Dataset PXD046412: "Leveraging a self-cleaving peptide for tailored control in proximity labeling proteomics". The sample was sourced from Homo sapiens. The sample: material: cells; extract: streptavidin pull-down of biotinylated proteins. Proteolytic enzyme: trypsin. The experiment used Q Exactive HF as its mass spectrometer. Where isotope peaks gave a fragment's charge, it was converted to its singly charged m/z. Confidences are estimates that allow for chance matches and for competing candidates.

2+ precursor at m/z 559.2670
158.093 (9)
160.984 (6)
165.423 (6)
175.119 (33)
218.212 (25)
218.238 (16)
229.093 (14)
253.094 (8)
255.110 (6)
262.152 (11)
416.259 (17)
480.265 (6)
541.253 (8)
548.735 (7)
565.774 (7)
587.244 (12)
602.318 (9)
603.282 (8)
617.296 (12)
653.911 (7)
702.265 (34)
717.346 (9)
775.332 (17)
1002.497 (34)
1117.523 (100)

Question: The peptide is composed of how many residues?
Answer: Peptide length = 9 residues.

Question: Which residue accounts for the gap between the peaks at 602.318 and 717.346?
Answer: Here the gap is 115.028, a match for aspartate (D) with its residue mass of 115.027.

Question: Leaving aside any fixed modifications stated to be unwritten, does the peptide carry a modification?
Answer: No, none to report.

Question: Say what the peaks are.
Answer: 175.119 y1 +R | 416.259 y3 +IQ | 602.318 y5 +AD | 717.346 y6 +D | 1002.497 y8 +RE | 587.244 b5 | 702.265 b6 +D | 158.093 y1-NH3 | 255.110 b2-NH3 | 1117.523 precursor

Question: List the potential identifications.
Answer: DREDADIQR (prob. 0.99)